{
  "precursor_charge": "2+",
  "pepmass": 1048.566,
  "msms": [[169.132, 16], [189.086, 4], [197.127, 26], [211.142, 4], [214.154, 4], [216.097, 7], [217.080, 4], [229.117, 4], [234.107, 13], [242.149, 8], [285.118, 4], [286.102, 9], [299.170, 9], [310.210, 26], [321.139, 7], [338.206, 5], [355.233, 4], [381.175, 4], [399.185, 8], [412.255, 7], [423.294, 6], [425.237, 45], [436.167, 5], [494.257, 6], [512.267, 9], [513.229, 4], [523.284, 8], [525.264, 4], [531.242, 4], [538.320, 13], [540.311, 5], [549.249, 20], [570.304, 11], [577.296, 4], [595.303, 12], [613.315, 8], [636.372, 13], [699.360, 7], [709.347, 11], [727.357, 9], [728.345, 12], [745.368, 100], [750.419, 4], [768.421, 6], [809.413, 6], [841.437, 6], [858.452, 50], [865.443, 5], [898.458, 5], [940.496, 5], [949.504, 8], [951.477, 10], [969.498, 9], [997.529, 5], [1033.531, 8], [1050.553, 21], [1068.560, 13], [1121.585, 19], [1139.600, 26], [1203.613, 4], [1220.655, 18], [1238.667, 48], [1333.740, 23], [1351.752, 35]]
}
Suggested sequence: QILGQLDGGSVAVLPVIDSTN, probability 99%
Modifications: none | Calculated monoisotopic mass: 2095.1161 Da | Explained intensity: 83% | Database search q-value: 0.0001 | Protein match: Bifunctional ligase/repressor BirA (birA, P06709) | Location: 71-91 | Taxon: Escherichia coli
Fragment ions:
- 745.368: y7
- 858.452: y8
- 1238.667: b13
- 425.237: PVID internal
- 1351.752: b14
- 310.210: VLP internal
- 197.127: PV internal
- 1139.600: b12
- 1333.740: b14-H2O
- 1050.553: b11-H2O
- 549.249: y5
- 1121.585: b12-H2O
- 1220.655: b13-H2O
- 169.132: PV-CO internal
- 1068.560: b11
- 636.372: b6-NH3
- 234.107: y2
- 728.345: y7-NH3
- 951.477: b10-H2O
- 969.498: b10
- 299.170: LGQ internal
- 727.357: y7-H2O
- 512.267: PVIDS internal
- 523.284: b5-NH3
- 613.315: PVIDST internal
- 242.149: b2
- 216.097: y2-H2O
- 412.255: b4
- 321.139: y3
- 423.294: LPVI internal
- 768.421: b7
- 436.167: y4
- 540.311: b5
- 338.206: b3-NH3
- 940.496: y9-NH3
- 865.443: b9-NH3
- 355.233: b3
- 211.142: LP internal
- 214.154: a2
- 217.080: y2-NH3
- 229.117: LD internal
- 531.242: y5-H2O
- 189.086: ST internal

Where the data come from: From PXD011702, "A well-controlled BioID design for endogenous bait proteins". This sample is of Homo sapiens origin. Experimental condition: strain: HCT116; material: cells; treatment: doxorubicin and biotin; dose: doxorubicin 1 µM; biotin 50 µM; time: 24 h; medium: McCoy's 5A with dialyzed FBS; extract: streptavidin enrichment of biotinylated proteins. Proteolysis: trypsin. Recorded on Q Exactive. Peaks come from MaxQuant's processed lists, in which most multiply charged fragments are given as 1+.